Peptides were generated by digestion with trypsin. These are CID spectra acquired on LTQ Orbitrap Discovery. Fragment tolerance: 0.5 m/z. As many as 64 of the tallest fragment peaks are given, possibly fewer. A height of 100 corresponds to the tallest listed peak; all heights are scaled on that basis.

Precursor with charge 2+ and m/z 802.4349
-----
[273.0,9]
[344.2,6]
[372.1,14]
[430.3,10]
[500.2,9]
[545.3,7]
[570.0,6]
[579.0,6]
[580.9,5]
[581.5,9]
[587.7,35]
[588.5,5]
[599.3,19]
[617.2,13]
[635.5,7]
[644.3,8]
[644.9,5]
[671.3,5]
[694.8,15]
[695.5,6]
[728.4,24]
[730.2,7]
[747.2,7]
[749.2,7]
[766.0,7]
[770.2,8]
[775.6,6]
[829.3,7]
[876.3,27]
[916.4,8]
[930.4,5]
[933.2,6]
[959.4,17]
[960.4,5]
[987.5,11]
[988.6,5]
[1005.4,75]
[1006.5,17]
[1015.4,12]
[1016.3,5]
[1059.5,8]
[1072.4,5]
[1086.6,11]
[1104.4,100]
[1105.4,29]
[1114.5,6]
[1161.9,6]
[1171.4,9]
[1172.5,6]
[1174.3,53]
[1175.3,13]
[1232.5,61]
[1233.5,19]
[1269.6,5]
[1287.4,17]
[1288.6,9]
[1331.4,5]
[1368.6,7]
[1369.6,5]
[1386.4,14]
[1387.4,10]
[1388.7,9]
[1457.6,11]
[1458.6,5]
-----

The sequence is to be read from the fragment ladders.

Charge 2+ and m/z 802.4349 put the neutral mass of the precursor at 1602.855 Da.

y fragments, read from the C-terminus, starting with one water and one proton (19.018):
y? 430.3: +411.3 = residues not identified by this step
y? 545.3: +115.0 = D
y? 876.3: +331.0 = residues not identified by this step
y? 1005.4: +129.1 = E
y? 1104.4: +99.0 = V
y? 1232.5: +128.1 = K/Q
y? 1331.4: +98.9 = V
y? 1388.7: +57.3 = G
Gap from the last y ion to MH+: 215.2 = possibly K/Q + S, or N + T (order not shown)

b-ion ladder, read starting at the N-terminus, from a single proton (1.007):
b? 273.0: +272.0 = residues not identified by this step
b? 372.1: +99.1 = V
b? 500.2: +128.1 = K/Q
b? 599.3: +99.1 = V
b? 728.4: +129.1 = E
b? 829.3: +100.9 = T
b? 930.4: +101.1 = T
b? 1059.5: +129.1 = E
b? 1174.3: +114.8 = D
b? 1287.4: +113.1 = L/I
b? 1386.4: +99.0 = V
b? 1457.6: +71.2 = A
Difference between MH+ less water and the last b ion: 128.3 = K/Q

Combined: {215.2}GV(K/Q)VETTEDLVA(K/Q). These steps give only the mass of each gap. Leu and Ile weigh the same, so both are written L.

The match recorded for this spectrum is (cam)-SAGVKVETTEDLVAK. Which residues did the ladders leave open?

(cam)-SA accounts for the 215.2 gap (calc. 215.091).
Total: 1602.846 Da calculated, 1602.855 Da from the precursor.

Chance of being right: 90%
Peaks accounted for:
* 273.0 = b3
* 344.2 = a4
* 372.1 = b4
* 430.3 = y4
* 500.2 = b5
* 545.3 = y5
* 587.7 = b11++
* 599.3 = b6
* 617.2 = y11++
* 644.3 = b12++
* 694.8 = y13++
* 728.4 = b7
* 730.2 = y14++
* 829.3 = b8
* 876.3 = y8
* 930.4 = b9
* 987.5 = y9-H2O
* 988.6 = y9-H2O isotope
* 1005.4 = y9
* 1006.5 = y9 isotope
* 1059.5 = b10
* 1086.6 = y10-H2O
* 1104.4 = y10
* 1105.4 = y10 isotope
* 1174.3 = b11
* 1175.3 = b11 isotope
* 1232.5 = y11
* 1233.5 = y11 isotope
* 1269.6 = b12-H2O
* 1287.4 = b12
* 1288.6 = b12 isotope
* 1331.4 = y12
* 1368.6 = b13-H2O
* 1386.4 = b13
* 1387.4 = b13 isotope
* 1388.7 = y13
* 1457.6 = b14
* 1458.6 = b14 isotope